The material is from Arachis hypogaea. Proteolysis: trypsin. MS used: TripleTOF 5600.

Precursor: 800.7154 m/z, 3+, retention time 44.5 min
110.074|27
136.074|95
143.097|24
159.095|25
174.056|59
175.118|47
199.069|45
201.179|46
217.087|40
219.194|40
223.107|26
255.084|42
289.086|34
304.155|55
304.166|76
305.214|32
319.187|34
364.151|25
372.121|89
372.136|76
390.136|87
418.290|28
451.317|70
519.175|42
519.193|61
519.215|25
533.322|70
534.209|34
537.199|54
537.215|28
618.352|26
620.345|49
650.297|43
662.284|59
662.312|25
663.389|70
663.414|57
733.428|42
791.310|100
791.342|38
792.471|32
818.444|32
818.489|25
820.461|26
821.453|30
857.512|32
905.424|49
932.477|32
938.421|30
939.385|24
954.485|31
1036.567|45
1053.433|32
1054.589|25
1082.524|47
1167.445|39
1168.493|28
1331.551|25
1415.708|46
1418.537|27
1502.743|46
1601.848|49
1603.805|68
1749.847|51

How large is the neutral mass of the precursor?
2399.124 Da, the result of (m/z minus 1.00728) times 3.

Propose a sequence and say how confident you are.
[+42.0106]-MDTFLFTSESVNEGHPDK[+304.2054]
Posterior probability: 0.99

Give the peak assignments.
Imm-H 110.074, b1 174.056, b2 289.086, intact tag 305.214, internal DTF 364.151, b3-H2O 372.121, b3 390.136, y1 451.317, b4-H2O 519.193, b4 537.199, b5 650.297, y3 663.389, y14++ 932.477, y10 1415.708, y11 1502.743, y12 1603.805

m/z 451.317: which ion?
The ion y1 gives the peak at m/z 451.317; it corresponds to the last residue (K), charge 1+.

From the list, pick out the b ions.
b1, b2, b3, b4 and b5.

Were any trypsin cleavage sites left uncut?
Zero missed sites.